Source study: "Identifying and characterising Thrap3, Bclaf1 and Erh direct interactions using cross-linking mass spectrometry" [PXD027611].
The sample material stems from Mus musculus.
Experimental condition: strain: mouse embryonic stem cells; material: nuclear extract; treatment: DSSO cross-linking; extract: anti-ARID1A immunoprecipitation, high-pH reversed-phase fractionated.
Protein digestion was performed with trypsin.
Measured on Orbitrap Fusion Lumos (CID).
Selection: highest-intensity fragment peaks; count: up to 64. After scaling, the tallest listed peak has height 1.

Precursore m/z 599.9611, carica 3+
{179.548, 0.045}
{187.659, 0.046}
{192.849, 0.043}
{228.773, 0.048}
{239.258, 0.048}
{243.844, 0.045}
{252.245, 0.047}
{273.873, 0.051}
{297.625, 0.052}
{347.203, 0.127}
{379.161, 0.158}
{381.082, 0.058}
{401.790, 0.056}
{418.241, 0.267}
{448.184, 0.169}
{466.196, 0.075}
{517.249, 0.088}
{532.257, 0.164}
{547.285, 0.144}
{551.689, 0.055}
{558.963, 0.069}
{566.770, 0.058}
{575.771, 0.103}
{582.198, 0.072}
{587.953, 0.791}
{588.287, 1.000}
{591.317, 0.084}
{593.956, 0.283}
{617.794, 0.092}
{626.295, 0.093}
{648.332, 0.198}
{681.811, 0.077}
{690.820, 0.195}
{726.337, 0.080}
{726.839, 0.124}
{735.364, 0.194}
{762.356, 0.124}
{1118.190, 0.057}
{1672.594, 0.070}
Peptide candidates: {"VYRIEGDETSTEAATR": "highly likely"}
Calculated monoisotopic mass: 1796.8541 Da
Matched intensity: 38%
Bond coverage: 5 of 15
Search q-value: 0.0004
Observed mass: 1796.861 Da
Annotated peaks: prec-H2O³⁺ 593.956, y(4) 418.241, y(6) 648.332, b(12)²⁺ 690.820, y(7) 735.364, b(9)²⁺ 532.257, y(5) 547.285, y(3) 347.203, b(13)²⁺ M+1 726.839, b(10)²⁺ 575.771, b(11)²⁺ 626.295, b(13)²⁺ 726.337, b(12)-H2O²⁺ 681.811, b(10)-H2O²⁺ 566.770